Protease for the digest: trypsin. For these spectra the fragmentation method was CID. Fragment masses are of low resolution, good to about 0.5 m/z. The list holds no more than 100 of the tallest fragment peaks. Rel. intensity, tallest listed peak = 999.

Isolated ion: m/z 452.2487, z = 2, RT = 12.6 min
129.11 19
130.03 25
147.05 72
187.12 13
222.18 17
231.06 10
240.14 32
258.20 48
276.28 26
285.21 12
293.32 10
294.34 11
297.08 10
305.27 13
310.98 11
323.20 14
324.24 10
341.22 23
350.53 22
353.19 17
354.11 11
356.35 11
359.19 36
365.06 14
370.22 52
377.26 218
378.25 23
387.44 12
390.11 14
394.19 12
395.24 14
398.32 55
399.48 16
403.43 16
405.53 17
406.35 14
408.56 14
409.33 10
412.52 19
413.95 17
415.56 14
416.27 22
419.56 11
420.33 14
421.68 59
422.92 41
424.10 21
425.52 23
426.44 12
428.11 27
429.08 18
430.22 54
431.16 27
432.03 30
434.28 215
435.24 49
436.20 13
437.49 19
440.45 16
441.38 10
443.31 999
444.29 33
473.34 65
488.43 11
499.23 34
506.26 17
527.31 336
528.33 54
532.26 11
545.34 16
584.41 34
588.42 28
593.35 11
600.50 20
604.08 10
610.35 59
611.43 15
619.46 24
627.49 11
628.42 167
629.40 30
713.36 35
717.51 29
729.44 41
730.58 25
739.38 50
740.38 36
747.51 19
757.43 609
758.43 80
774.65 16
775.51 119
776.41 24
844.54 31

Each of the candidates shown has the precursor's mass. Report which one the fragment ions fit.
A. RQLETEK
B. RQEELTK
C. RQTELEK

A - RQLETEK. Looking at matched b and y ions, we get 11 for A, 6 for B and 8 for C.

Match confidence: 0.99
What each peak is:
m/z 258.20: y2-H2O
m/z 276.28: y2
m/z 359.19: y3-H2O
m/z 377.26: y3
m/z 378.25: y3 isotope
m/z 398.32: b3
m/z 399.48: b3 isotope
m/z 443.31: prec-H2O 2+
m/z 527.31: b4
m/z 528.33: b4 isotope
m/z 610.35: b5-H2O
m/z 619.46: y5
m/z 628.42: b5
m/z 629.40: b5 isotope
m/z 739.38: b6-H2O
m/z 757.43: b6
m/z 758.43: b6 isotope